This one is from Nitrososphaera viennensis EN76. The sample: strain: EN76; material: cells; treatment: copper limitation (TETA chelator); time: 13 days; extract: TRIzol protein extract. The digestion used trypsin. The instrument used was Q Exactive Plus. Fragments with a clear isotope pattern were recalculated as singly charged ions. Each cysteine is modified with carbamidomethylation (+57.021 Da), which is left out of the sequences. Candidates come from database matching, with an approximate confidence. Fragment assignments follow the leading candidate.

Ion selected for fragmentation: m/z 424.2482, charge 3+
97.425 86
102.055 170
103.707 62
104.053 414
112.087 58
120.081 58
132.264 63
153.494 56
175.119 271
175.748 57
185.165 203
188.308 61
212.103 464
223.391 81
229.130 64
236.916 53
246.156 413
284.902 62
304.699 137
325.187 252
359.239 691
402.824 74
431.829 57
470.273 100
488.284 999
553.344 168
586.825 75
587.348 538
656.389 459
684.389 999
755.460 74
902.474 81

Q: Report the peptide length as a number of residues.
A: A total of 11 residues.

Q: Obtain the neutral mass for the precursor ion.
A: In daltons, 1269.723, from (m/z − 1.00728) × 3.

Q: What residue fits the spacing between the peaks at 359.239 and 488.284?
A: Gap: 129.045 | Match: glutamate (E) | Residue mass: 129.043

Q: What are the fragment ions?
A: 175.119 = y1, 246.156 = y2, 359.239 = y3, 488.284 = y4, 587.348 = y5, 902.474 = y8, 553.344 = b5, 684.389 = b6, 229.130 = y2-17, 470.273 = y4-18, 185.165 = a2, 656.389 = a6, 102.055 = Imm-E, 104.053 = Imm-M, 112.087 = Imm-R-17

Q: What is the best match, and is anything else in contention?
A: VLRPSMVEIAR
Posterior probability: 0.99